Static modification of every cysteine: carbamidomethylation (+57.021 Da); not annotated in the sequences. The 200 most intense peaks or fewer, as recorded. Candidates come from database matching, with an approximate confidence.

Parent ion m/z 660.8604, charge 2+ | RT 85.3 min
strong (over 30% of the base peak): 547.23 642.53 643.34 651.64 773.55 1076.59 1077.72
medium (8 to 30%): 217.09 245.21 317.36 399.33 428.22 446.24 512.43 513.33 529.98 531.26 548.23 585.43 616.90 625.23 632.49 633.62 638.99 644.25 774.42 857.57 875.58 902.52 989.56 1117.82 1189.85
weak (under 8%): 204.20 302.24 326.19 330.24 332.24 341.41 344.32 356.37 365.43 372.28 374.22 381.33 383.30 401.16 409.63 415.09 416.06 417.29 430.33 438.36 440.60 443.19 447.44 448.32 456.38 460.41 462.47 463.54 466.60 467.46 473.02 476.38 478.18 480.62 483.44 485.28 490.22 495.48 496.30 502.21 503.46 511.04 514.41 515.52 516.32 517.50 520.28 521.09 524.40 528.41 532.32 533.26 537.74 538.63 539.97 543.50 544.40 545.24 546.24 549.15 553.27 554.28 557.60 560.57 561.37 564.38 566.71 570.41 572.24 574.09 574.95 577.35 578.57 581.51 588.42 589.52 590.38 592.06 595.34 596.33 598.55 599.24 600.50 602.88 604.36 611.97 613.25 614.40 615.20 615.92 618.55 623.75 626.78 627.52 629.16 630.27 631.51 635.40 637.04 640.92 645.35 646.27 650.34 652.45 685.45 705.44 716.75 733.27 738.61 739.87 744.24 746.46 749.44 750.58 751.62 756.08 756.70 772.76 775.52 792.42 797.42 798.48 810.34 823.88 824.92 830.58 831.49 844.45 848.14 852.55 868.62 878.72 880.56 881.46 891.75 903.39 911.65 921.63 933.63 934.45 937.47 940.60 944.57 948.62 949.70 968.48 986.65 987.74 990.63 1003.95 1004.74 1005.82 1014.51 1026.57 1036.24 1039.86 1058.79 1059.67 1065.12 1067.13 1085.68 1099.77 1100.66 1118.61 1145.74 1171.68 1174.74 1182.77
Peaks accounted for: 1076.59 -> y10 | 643.34 -> b6-18 or y6-17 | 651.64 -> parent-18(2+) | 547.23 -> y5 | 1077.72 -> y10+i | 773.55 -> y7 | 548.23 -> b5 | 529.98 -> y10-18(2+) | 774.42 -> b7 | 989.56 -> y9 | 446.24 -> y4 | 245.21 -> b2 | 217.09 -> a2 | 902.52 -> y8 | 317.36 -> y3 | 531.26 -> b5-17 | 428.22 -> y4-18 | 1189.85 -> y11 | 875.58 -> b8 | 332.24 -> b3 | 204.20 -> y2 | 990.63 -> y9+i | 775.52 -> b7+i | 401.16 -> b4-18 | 903.39 -> y8+i | 447.44 -> y4+i | 1171.68 -> y11-18 | 549.15 -> b5+i | 520.28 -> a5
ID: MLSSELLTELGK - 0.99
Modifications: none
Calculated monoisotopic mass: 1319.7007 Da
Error: +4.2 ppm
Cleavages seen: 9 of 11
Source protein: DNA topoisomerase (ATP-hydrolyzing) (MXAN_2485, Q1D9G9)
Protein positions: 177-188

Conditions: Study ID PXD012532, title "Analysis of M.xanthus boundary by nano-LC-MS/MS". The sample analysed here came from Myxococcus xanthus DK 1622. Sample details: strain: DK1622; material: colony cells from interaction zone; medium: CTT agar (1.5%); pairing: wild type with wild type (non-boundary); genotype: wild type. Proteins were proteolysed with trypsin. Setup: LTQ Orbitrap Velos, CID. The fragment scans are low resolution (about ±0.5 m/z).